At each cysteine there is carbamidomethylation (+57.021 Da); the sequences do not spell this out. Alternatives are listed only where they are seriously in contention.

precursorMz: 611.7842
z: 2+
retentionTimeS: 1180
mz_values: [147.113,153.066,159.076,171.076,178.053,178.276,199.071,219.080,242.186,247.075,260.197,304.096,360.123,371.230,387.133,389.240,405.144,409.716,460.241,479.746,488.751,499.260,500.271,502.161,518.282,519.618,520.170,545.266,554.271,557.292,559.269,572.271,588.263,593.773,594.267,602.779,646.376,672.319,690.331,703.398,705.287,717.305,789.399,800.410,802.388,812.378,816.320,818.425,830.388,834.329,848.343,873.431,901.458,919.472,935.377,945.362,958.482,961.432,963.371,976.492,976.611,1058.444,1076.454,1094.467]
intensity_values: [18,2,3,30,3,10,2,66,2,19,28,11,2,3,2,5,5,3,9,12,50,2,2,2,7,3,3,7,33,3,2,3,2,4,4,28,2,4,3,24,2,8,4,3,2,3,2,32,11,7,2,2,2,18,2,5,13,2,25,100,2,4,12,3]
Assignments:
y1	147.113
int. GT	159.076
a2	219.080
y2-H2O	242.186
b2	247.075
y2	260.197
b3	304.096
y3-H2O	371.230
b4-H2O	387.133
y3	389.240
b4	405.144
y7 2+	409.716
y8 2+	460.241
y9-H2O 2+	479.746
y9 2+	488.751
y4-H2O	500.271
b5-H2O	502.161
y4	518.282
b5	520.170
y10-H2O 2+	545.266
y10 2+	554.271
precursor-H2O 2+	602.779
y5	646.376
y6	703.398
b7	705.287
y7-H2O	800.410
b8-H2O	816.320
y7	818.425
b8	834.329
y8-H2O	901.458
y8	919.472
a9	935.377
b9-H2O	945.362
y9-H2O	958.482
b9	963.371
y9	976.492
b10-H2O	1058.444
b10	1076.454
Interpretation: DMGTDGKEELK
Confidence: 99%
Other contenders: none
Elemental formula: C49H83N13O21S; Monoisotopic mass: 1221.5547 Da; Precursor mass error: -0.7 ppm; Matched intensity: 83%; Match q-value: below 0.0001

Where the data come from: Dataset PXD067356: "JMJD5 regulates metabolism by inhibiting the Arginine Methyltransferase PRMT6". Organisms in this study: Homo sapiens and Mus musculus. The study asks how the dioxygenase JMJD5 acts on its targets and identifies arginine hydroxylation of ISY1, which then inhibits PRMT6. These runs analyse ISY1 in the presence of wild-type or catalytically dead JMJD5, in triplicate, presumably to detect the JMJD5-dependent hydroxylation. Recorded for this sample: genotype: JMJD5 catalytically dead mutant. The proteins had been digested by trypsin. The measurements used Orbitrap Fusion Lumos as the mass spectrometer and HCD for fragmentation.